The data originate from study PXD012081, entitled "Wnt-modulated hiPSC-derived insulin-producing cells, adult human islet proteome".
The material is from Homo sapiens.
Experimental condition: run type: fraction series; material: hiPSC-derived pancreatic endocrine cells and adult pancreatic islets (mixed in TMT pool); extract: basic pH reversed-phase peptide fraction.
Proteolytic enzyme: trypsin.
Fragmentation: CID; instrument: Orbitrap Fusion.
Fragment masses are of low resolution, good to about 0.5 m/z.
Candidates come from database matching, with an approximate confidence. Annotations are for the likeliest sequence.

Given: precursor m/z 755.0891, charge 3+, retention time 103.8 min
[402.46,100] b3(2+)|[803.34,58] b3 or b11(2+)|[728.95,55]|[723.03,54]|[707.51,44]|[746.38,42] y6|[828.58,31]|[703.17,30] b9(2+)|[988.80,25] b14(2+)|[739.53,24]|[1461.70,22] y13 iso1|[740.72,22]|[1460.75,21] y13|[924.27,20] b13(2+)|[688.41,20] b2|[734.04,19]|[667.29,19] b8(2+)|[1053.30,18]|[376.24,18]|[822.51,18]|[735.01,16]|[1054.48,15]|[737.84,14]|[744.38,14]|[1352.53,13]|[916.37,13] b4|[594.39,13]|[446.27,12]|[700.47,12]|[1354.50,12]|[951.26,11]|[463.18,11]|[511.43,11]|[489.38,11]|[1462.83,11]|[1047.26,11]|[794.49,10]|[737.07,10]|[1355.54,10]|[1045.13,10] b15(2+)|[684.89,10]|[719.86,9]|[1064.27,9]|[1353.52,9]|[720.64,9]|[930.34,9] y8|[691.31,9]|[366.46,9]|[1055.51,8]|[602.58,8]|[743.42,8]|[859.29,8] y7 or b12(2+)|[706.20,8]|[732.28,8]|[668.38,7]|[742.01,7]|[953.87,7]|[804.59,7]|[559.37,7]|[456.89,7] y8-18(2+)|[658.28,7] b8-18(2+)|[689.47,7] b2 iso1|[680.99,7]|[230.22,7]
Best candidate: (+229.16)-TK(+229.16)N(+0.98)LSSNEAISLEEIR
Est. probability: 98%
Not ruled out: none
PTMs: a TMT 6/10/11-plex tag on the N-terminus, a TMT 6/10/11-plex tag on K2 and deamidation on N3
Formula: C91[13C]8H169N23[15N]2O34
Monoisotopic mass: 2262.2473 Da
Bonds covered: 9 of 15
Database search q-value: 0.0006
From protein: DNA-dependent protein kinase catalytic subunit (PRKDC, P78527)
Residues: 837-852
Protein's organism: Homo sapiens
Observed mass: 2262.245 Da